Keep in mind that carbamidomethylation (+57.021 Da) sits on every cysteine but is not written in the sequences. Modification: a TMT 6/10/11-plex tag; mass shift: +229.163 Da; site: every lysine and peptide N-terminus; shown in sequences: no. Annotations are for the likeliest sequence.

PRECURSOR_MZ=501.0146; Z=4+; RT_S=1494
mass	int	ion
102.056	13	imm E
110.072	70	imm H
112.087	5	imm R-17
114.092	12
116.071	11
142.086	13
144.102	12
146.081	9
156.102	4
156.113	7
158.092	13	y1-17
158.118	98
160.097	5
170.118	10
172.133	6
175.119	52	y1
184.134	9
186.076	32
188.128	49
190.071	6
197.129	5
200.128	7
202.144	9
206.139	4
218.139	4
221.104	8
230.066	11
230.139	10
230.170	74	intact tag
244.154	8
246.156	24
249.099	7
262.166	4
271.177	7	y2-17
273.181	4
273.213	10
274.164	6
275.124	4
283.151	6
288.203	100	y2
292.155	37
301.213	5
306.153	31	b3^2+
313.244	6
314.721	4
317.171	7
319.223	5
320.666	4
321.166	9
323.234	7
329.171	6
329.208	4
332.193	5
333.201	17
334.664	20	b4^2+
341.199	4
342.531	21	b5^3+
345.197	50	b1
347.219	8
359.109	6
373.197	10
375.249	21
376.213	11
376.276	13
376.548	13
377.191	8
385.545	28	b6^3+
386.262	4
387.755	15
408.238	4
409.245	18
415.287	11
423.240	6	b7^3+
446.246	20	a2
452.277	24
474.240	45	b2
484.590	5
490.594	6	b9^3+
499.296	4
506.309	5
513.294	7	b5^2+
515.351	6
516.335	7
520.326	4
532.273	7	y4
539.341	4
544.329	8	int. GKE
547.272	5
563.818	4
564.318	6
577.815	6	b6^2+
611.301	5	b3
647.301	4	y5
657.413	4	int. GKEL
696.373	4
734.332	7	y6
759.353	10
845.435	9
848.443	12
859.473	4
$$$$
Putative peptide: DEHGKELSDEDIR (almost certain, 99%)
Modifications: only the fixed ones
Molecular formula: C78[13C]8H139N21[15N]2O31
Matched intensity: 44%
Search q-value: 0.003
Observed mass: 2000.029 Da
Residues whose order the peaks leave open: E10-D11

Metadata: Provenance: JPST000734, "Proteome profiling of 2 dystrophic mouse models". Organism of origin: Mus musculus. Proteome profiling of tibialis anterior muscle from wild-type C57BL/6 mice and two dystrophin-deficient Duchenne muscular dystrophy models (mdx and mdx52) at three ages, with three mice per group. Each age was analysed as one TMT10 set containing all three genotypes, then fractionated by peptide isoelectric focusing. Experimental condition: strain: C57BL/6 background; material: tibialis anterior muscle; health: mixed: healthy and Duchenne muscular dystrophy models; time: 16 weeks of age; multiplexed genotypes: wild type, mdx, mdx52 (3 mice each); fraction: IEF fraction 32. Digestion: trypsin. Tandem mass spectra were obtained on Q Exactive by means of HCD fragmentation.